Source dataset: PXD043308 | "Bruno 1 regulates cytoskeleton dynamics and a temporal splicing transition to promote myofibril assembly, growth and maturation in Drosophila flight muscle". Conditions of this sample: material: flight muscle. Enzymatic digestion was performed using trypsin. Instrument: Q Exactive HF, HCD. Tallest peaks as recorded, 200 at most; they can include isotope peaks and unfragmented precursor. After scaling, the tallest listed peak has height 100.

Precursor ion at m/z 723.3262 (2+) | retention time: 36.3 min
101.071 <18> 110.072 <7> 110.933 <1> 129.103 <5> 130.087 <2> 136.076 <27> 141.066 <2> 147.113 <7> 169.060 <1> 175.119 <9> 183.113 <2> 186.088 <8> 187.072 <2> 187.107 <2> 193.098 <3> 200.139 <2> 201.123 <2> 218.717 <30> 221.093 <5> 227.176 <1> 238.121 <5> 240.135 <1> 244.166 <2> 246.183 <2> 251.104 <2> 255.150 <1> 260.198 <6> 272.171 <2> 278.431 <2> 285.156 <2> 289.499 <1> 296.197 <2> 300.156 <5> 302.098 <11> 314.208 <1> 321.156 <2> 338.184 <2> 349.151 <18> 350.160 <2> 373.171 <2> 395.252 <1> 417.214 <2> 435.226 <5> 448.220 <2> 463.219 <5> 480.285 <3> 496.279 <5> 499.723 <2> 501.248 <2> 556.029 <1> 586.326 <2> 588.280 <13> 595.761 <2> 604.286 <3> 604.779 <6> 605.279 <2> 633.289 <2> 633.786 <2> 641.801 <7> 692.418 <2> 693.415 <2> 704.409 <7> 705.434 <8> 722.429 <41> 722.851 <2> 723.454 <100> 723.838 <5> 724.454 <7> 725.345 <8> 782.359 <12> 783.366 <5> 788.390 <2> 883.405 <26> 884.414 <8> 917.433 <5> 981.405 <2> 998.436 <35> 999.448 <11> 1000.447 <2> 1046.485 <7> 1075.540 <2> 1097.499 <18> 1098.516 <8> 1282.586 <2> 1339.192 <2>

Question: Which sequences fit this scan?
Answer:
* YGQVDTGHSYYR - confident

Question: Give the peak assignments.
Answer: y1 at 175.12 | y2 at 338.18 | y3 at 501.25 | y4 at 588.28 | y5 at 725.35 | y6 at 782.36 | y7 at 883.41 | y8 at 998.44 | y8++ at 499.72 | y9 at 1097.50 | y11 at 1282.59 | y11++ at 641.80 | b2 at 221.09 | b3 at 349.15 | b4 at 448.22 | y8-NH3 at 981.41 | y10-H2O++ at 604.29 | y10-NH3++ at 604.78 | y11-NH3++ at 633.29 | a2 at 193.10 | a3 at 321.16 | internal-GQ at 186.09 | internal-SY at 251.10 | internal-GQV at 285.16 | internal-VDTG at 373.17 | immonium Q at 101.07 | immonium H at 110.07 | immonium Y at 136.08 | y10-NH3++ 13C at 605.28 | y11-NH3++ 13C at 633.79 | y6 13C at 783.37 | y7 13C at 884.41 | y8 13C at 999.45 | y8 13C2 at 1000.45